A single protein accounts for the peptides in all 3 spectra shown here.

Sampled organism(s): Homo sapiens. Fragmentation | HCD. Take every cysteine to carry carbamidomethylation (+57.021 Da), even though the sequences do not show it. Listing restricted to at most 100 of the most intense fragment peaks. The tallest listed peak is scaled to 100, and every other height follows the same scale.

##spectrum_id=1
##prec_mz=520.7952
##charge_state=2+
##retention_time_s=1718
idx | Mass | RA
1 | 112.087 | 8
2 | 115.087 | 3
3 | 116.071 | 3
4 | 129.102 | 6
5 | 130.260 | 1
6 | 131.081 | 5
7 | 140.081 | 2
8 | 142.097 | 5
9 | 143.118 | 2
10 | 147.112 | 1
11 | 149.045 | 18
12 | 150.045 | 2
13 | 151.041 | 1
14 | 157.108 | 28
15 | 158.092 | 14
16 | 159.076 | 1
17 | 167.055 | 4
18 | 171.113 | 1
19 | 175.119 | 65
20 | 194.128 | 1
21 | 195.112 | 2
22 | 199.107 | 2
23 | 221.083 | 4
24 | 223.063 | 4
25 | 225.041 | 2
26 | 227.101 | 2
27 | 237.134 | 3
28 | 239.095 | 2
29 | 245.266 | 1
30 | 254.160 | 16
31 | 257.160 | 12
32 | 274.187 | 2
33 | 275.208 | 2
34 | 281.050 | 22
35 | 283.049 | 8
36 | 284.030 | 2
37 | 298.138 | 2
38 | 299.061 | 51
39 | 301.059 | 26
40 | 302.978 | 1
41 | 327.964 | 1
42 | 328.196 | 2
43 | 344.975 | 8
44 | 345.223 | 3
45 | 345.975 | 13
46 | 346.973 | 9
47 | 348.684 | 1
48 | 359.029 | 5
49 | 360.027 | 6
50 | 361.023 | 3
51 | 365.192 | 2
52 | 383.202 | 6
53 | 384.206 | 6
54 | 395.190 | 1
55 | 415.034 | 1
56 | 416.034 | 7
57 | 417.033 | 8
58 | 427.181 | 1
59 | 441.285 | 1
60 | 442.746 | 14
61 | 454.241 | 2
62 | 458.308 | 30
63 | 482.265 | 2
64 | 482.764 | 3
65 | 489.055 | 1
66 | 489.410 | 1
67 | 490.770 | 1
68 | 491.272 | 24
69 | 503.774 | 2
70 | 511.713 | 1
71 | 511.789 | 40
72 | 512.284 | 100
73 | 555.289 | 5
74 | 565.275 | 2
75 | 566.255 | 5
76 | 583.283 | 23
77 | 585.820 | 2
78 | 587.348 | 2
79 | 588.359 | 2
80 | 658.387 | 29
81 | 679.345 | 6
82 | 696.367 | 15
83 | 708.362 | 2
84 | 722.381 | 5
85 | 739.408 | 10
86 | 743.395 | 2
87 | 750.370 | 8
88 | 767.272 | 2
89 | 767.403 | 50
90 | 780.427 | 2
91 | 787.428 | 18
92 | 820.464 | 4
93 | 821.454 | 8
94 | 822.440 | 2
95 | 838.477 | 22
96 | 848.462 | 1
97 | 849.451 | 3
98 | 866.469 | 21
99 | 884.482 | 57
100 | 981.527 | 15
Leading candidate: RPEAELAVR [high, 99%]
Assignments: immonium R-NH3 112.09, internal-AV-CO 143.12, y1-H2O 157.11, y1-NH3 158.09, internal-AV 171.11, y1 175.12, internal-PE-CO 199.11, internal-PE 227.10, b2-NH3 237.13, b2 254.16, y2-NH3 257.16, y2 274.19, internal-PEA 298.14, y3-NH3 328.20, y3 345.22, b6++ 348.68, b3-H2O 365.19, b3 383.20, b7++ 384.21, internal-PEAE 427.18, y4-NH3 441.29, y8++ 442.75, b4 454.24, y4 458.31, prec-H2O++ 511.79, prec-NH3++ 512.28, a5 555.29, b5-H2O 565.28, b5-NH3 566.26, b5 583.28, y5 587.35, y6 658.39, b6-NH3 679.35, b6 696.37, a7 739.41, b7-NH3 750.37, b7 767.40, y7 787.43, a8 838.48, b8-H2O 848.46, b8-NH3 849.45, b8 866.47, y8 884.48

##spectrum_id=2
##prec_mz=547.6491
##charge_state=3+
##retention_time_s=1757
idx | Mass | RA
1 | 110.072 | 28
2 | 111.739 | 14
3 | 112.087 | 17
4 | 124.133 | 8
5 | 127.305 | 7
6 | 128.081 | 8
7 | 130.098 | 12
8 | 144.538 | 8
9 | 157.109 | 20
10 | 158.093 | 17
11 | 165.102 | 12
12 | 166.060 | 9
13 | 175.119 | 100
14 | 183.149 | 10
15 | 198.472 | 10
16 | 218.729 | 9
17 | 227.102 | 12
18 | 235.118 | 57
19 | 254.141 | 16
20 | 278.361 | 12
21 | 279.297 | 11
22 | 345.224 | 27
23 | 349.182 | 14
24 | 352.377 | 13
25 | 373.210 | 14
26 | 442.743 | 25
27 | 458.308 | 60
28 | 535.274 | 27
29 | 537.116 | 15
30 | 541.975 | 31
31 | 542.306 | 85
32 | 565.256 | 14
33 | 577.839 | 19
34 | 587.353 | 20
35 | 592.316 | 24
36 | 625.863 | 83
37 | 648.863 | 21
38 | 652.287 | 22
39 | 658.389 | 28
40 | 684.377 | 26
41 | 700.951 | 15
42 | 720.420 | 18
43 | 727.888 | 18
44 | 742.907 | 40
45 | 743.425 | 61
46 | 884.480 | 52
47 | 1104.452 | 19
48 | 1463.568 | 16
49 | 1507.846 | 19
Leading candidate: RPHPLRPEAELAVR [high, 99%]
Assignments: immonium H 110.07, immonium R-NH3 112.09, y1-H2O 157.11, y1-NH3 158.09, y1 175.12, internal-PE 227.10, internal-PH 235.12, y3 345.22, b3-H2O 373.21, y8++ 442.74, y4 458.31, prec-NH3+++ 541.98, y5 587.35, b10++ 592.32, y11++ 625.86, b11++ 648.86, y6 658.39, b12++ 684.38, y13++ 742.91, y8 884.48

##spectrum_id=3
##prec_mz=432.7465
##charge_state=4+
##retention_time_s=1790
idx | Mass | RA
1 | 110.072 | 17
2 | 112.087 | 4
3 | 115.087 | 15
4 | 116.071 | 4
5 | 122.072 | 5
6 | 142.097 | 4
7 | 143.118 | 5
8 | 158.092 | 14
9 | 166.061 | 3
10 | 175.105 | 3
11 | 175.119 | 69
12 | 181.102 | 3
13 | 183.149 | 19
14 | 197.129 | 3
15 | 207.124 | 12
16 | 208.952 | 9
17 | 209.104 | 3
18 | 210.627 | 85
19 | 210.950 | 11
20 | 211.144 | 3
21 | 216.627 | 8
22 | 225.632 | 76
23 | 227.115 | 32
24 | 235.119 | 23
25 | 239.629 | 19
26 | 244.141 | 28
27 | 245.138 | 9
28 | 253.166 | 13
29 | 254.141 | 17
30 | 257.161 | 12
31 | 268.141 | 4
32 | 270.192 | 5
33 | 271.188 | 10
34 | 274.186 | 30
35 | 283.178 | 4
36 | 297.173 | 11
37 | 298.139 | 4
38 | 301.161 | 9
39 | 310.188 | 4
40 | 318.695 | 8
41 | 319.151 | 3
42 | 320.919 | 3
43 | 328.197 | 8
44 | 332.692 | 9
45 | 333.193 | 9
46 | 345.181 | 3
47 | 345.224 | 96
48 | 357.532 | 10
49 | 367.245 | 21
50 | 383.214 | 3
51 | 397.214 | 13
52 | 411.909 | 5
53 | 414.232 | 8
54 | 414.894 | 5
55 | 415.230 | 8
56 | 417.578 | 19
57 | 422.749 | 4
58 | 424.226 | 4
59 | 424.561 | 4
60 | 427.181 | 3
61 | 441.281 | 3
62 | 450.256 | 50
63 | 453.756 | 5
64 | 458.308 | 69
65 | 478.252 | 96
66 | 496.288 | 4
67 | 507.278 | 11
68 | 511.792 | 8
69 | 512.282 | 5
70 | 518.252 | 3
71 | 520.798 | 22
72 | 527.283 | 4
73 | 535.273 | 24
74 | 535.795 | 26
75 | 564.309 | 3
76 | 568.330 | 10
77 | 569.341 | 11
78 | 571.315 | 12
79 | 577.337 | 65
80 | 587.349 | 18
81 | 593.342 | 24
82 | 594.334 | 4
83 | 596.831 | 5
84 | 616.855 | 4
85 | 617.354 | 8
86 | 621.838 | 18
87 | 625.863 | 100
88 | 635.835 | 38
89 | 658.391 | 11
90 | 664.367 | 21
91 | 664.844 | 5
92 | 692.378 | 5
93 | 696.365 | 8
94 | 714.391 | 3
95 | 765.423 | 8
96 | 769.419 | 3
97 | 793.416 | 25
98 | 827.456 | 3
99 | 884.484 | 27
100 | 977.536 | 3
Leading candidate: SRPHPLRPEAELAVR [high, 99%]
Assignments: immonium H 110.07, immonium R-NH3 112.09, y1-NH3 158.09, y1 175.12, internal-PL-CO 183.15, internal-PH-CO 207.12, internal-PL 211.14, b2-NH3 227.12, internal-PH 235.12, b4++ 239.63, b2 244.14, y2-NH3 257.16, internal-LR 270.19, y2 274.19, internal-PEA 298.14, y3-NH3 328.20, y3 345.22, b9+++ 357.53, internal-PLR 367.25, b7-NH3++ 414.23, y11+++ 417.58, b7++ 422.75, b11+++ 424.23, b11+++ iso1 424.56, internal-PEAE 427.18, y4-NH3 441.28, a4 450.26, y4 458.31, b4 478.25, internal-LRPE 496.29, y9-H2O++ 511.79, y9-NH3++ 512.28, y9++ 520.80, b9-NH3++ 527.28, b9++ 535.80, y10-H2O++ 568.33, y5-H2O 569.34, b10++ 571.32, y10++ 577.34, y5 587.35, internal-PLRPE 593.34, y11-H2O++ 616.86, y11-NH3++ 617.35, y11++ 625.86, b11++ 635.84, y6 658.39, b12++ 692.38, y7-H2O 769.42, b7-NH3 827.46, y8 884.48

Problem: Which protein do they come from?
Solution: BTB/POZ domain-containing protein KCTD17 (KCTD17, Q8N5Z5).

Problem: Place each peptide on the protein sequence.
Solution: SRPHPLRPEAELAVR (263-277), RPHPLRPEAELAVR (264-277), RPEAELAVR (269-277).

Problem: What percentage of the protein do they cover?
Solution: The peptides include 15 of the 314 residues of the protein (5%).